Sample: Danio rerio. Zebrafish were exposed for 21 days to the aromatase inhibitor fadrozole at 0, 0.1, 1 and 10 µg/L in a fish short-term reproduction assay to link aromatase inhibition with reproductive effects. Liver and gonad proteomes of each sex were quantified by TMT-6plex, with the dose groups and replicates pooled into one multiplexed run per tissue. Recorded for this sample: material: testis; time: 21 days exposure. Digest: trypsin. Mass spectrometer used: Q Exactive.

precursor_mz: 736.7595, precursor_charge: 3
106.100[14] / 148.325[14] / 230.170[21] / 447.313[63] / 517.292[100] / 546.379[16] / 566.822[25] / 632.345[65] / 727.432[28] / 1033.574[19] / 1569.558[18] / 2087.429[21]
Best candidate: [+229.1629]-MK[+229.1629]AEDVMIGTQVAK[+229.1629]
Reliability: very likely, 90%
Modifications: a TMT 6/10/11-plex tag on the N-terminus, a TMT 6/10/11-plex tag on K2 and a TMT 6/10/11-plex tag on K14 | Residues the ladder does not order: M1-D5, I8-Q11, A13-K14
Fragment ions: tag ion (230.170), y2+ (447.313), b5++ (517.292), y3+ (546.379), b6++ (566.822), b7++ (632.345), b5+ (1033.574)